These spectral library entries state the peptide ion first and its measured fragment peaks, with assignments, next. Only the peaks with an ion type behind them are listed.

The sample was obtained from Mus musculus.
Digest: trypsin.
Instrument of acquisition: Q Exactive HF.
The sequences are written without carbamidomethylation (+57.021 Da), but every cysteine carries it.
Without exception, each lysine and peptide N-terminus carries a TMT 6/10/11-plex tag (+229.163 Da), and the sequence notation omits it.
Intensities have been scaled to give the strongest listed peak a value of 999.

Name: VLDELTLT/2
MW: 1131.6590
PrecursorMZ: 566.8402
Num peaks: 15
102.0556 61 y1-H2O
120.0662 112 y1
215.1395 236 y2-H2O
230.1710 324 whole tag
233.1505 67 y2
301.2440 154 a1
329.2402 243 b1
442.3244 175 b2
557.3519 640 b3
658.3973 144 a4
686.3940 999 b4
771.4802 127 a5
799.4791 259 b5
882.5156 380 b6-H2O
900.5234 110 b6
Confidence: 99%